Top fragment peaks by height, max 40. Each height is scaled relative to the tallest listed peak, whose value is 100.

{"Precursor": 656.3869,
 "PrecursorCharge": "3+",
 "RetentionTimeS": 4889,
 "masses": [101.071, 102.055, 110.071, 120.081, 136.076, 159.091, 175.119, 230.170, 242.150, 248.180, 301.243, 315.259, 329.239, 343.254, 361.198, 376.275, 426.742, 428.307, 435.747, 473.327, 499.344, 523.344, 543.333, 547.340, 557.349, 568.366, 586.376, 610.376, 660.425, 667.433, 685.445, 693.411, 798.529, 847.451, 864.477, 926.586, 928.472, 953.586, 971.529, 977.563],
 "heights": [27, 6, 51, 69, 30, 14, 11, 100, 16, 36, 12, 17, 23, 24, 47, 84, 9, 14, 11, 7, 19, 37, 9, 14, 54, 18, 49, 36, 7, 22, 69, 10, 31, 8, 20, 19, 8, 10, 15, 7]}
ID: [TMT6plex]-VVASVLQLGNM[Oxidation]SFK[TMT6plex]
Conf.: 0.99
Formula: C83[13C]8H153N19[15N]2O24S
Monoisotopic mass: 1966.1327 Da
Backbone bonds with an ion: 11 of 13
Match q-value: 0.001
Protein match: Myosin-9 (MYH9, A0A669EBV6)
Precursor neutral mass: 1966.139 Da
Stretches of unproven order: G9-M11
Fragment ions:
mz,ion
101.071,imm(Q)
120.081,imm(F)
230.170,whole tag
242.150,int LQ
301.243,a1
329.239,b1
376.275,y1
428.307,b2
499.344,b3
523.344,y2
568.366,b4-H2O
586.376,b4
610.376,y3
667.433,b5-H2O
685.445,b5
693.411,y4-CH4SO
798.529,b6
864.477,y6-CH4SO
926.586,b7
928.472,y6
977.563,y7-CH4SO

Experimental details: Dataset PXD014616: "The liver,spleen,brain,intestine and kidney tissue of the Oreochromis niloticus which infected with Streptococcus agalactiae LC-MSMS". Biological source: Oreochromis niloticus niloticus. Sample conditions: fraction: 10. Digestion of the proteins employed trypsin. The fragmentation method was HCD, and the measurements were made on Q Exactive.